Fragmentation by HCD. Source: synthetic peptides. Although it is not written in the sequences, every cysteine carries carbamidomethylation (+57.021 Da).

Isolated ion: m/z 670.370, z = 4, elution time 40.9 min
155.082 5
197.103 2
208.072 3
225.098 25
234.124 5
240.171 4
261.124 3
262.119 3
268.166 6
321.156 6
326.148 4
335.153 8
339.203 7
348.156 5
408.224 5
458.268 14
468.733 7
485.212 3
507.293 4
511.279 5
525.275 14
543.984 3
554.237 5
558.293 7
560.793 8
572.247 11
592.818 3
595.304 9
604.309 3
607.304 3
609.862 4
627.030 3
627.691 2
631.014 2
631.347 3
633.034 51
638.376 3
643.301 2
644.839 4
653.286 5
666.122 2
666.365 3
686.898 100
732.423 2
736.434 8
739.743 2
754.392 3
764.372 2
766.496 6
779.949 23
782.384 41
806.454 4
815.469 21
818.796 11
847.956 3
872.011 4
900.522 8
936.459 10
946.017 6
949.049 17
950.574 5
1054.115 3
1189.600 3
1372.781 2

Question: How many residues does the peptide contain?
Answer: Residue count: 26.

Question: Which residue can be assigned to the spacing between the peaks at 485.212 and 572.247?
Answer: The gap equals 87.035 and corresponds to serine (S), which has a residue mass of 87.032.

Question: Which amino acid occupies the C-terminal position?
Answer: K = lysine.

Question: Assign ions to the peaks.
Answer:
y7 766.496
y11²⁺ 609.862
y12²⁺ 638.376
y13 1372.781
y13²⁺ 686.898
y13³⁺ 458.268
y14²⁺ 736.434
y15²⁺ 779.949
y16²⁺ 815.469
y16³⁺ 543.984
y17²⁺ 872.011
y18²⁺ 900.522
y19²⁺ 949.049
y19³⁺ 633.034
y21²⁺ 1054.115
y24³⁺ 818.796
b2 225.098
b4 485.212
b5 572.247
b6²⁺ 335.153
b7 782.384
b9 936.459
b9²⁺ 468.733
b10²⁺ 525.275
b11²⁺ 560.793
b12²⁺ 604.309
b5-H2O 554.237
b6-H2O²⁺ 326.148
b7-H2O 764.372
b12-H2O 1189.600
b12-H2O²⁺ 595.304
b13-H2O²⁺ 644.839
a2 197.103
a7 754.392
int(PG) 155.082
int(PY) 261.124
int(LPG) 268.166
int(PGLA) 339.203
int(PYS) 348.156
int(PYSPL) 558.293
int(PGHMAL) 607.304

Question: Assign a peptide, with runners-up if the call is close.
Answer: SHPYSPLPGLASVPGHMALPRPGVIK - very high, 99%

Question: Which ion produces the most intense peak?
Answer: m/z 686.898 = y13²⁺; the last 13 residues (PGHMALPRPGVIK), charge 2+.

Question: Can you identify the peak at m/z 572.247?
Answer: At m/z 572.247: b5, corresponding to the first 5 residues (SHPYS), charge 1+.

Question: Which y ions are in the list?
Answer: y7, y11, y12, y13, y14, y15, y16, y17, y18, y19, y21 and y24.